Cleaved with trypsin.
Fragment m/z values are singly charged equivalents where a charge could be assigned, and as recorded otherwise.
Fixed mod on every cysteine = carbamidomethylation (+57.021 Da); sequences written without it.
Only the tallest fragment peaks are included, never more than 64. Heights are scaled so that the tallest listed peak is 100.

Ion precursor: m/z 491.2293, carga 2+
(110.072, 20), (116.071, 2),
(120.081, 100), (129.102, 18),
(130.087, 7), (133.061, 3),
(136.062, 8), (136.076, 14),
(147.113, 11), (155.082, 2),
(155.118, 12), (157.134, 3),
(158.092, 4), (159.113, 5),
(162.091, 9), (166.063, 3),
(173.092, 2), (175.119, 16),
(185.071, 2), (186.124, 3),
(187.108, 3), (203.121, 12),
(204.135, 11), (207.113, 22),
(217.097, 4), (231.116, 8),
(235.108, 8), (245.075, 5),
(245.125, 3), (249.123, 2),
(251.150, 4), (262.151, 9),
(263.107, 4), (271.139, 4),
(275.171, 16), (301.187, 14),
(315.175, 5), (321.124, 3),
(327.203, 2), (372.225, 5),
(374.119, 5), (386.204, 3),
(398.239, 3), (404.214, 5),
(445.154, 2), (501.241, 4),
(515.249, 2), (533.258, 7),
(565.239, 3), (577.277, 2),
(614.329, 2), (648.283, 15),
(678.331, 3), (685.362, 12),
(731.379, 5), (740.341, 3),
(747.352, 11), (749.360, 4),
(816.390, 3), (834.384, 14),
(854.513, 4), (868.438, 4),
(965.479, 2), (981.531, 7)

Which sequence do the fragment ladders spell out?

Precursor: m/z 491.2293; charge: 2+; neutral mass: 980.444 Da.

Take water plus a proton (19.018) as the start and read the y series from the C-terminus:
y1 147.113: +128.095 = K
y2 204.135: +57.022 = G
y3 275.171: +71.036 = A
y4 404.214: +129.043 = E
y5 533.258: +129.044 = E
y6 648.283: +115.025 = D
y7 747.352: +99.069 = V
y8 834.384: +87.032 = S
Beyond the last y ion, up to the whole peptide (MH+): 147.07 = F

Answer: the peptide is FSVDEEAGK, with calculated mass 980.445 Da.

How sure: 99%
Interpreted peaks: 120.081 = imm. F, 129.102 = y(1)-H2O, 130.087 = y(1)-NH3, 147.113 = y(1), 186.124 = y(2)-H2O, 187.108 = y(2)-NH3, 204.135 = y(2), 207.113 = a(2), 217.097 = b(2)-H2O, 235.108 = b(2), 245.075 = internal-DE, 275.171 = y(3), 374.119 = internal-DEE, 386.204 = y(4)-H2O, 404.214 = y(4), 445.154 = internal-DEEA, 515.249 = y(5)-H2O, 533.258 = y(5), 648.283 = y(6), 747.352 = y(7), 834.384 = y(8)